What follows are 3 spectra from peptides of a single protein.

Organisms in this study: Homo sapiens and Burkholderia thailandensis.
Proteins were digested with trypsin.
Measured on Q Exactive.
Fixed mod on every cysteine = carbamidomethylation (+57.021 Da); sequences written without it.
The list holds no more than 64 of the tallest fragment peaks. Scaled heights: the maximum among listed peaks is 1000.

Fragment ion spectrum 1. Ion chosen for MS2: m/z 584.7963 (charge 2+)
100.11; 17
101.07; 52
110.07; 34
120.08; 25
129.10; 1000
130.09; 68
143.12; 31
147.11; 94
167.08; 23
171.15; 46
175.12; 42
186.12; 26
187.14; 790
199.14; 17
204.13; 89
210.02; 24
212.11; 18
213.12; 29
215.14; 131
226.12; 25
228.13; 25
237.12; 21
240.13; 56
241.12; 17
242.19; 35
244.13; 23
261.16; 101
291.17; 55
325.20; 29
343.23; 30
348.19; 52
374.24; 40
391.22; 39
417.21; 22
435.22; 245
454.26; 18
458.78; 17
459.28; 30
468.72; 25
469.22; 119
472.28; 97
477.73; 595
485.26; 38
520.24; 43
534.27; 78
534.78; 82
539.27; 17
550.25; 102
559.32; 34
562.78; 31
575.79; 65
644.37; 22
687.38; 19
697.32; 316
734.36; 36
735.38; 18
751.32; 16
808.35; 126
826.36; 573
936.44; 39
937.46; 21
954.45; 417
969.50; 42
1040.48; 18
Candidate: TLKEFDSGSGK
Reliability: 99%
Also possible: none close
Assigned peaks:
  147.11 y1
  204.13 y2
  291.17 y3
  348.19 y4
  435.22 y5
  550.25 y6
  697.32 y7
  826.36 y8
  954.45 y9
  477.73 y9(2+)
  534.27 y10(2+)
  215.14 b2
  343.23 b3
  472.28 b4
  734.36 b6
  129.10 y1-H2O
  130.09 y1-NH3
  186.12 y2-H2O
  417.21 y5-H2O
  808.35 y8-H2O
  936.44 y9-H2O
  468.72 y9-H2O(2+)
  469.22 y9-NH3(2+)
  454.26 b4-H2O
  187.14 a2
  575.79 parent-H2O(2+)
  242.19 internal LK
  520.24 internal KEFD
  120.08 immonium F
  534.78 y10(2+) isotope

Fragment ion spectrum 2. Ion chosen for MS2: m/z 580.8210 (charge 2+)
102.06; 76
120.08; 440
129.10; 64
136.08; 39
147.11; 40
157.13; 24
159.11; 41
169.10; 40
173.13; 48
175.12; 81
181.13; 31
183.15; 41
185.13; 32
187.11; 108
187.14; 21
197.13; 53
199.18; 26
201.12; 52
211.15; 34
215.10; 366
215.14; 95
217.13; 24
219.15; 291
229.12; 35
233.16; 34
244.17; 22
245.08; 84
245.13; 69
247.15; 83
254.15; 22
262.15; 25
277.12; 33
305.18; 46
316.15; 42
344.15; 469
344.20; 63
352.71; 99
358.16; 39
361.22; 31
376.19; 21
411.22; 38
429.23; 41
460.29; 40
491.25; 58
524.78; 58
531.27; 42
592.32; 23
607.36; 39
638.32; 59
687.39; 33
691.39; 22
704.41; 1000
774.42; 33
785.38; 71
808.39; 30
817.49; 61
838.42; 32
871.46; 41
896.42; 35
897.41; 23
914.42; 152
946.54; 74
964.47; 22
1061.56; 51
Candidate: VDEIPFVVSR
Reliability: 99%
Also possible: none close
Assigned peaks:
  175.12 y1
  262.15 y2
  361.22 y3
  460.29 y4
  607.36 y5
  704.41 y6
  352.71 y6(2+)
  817.49 y7
  946.54 y8
  1061.56 y9
  215.10 b2
  344.15 b3
  344.20 y3-NH3
  687.39 y6-NH3
  187.11 a2
  316.15 a3
  183.15 internal IP-CO
  211.15 internal IP
  217.13 internal PF-CO
  219.15 internal FV-CO
  245.08 internal DE
  245.13 internal PF
  247.15 internal FV
  358.16 internal DEI
  102.06 immonium E
  120.08 immonium F

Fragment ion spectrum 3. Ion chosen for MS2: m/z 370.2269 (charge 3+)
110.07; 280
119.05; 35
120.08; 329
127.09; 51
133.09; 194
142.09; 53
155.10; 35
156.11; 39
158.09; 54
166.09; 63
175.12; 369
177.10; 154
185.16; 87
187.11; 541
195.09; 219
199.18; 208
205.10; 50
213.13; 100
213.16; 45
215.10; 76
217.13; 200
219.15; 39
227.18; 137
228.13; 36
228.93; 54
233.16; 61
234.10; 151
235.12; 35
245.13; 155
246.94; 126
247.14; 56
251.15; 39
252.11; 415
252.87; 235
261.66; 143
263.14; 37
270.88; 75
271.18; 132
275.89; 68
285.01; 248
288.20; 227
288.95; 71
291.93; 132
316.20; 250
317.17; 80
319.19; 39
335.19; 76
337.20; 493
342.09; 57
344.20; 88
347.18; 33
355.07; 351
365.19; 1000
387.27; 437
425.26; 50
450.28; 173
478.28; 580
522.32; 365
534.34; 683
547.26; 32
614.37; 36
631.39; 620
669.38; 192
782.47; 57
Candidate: HGGILPFVLR
Reliability: 99%
Also possible: none close
Assigned peaks:
  175.12 y1
  288.20 y2
  387.27 y3
  534.34 y4
  631.39 y5
  316.20 y5(2+)
  195.09 b2
  252.11 b3
  365.19 b4
  478.28 b5
  158.09 y1-NH3
  271.18 y2-NH3
  234.10 b3-H2O
  347.18 b4-H2O
  337.20 a4
  450.28 a5
  185.16 internal VL-CO
  199.18 internal IL-CO
  213.16 internal VL
  217.13 internal PF-CO
  219.15 internal FV-CO
  227.18 internal IL
  228.13 internal GGI
  245.13 internal PF
  247.14 internal FV
  344.20 internal PFV
  110.07 immonium H
  120.08 immonium F

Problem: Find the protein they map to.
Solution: Aconitate hydratase (acnA, A0AAW9CT59, Burkholderia thailandensis).

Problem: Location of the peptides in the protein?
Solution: TLKEFDSGSGK (8-18), VDEIPFVVSR (76-85), HGGILPFVLR (891-900).

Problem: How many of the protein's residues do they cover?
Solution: 3% coverage, from 31 of 905 residues.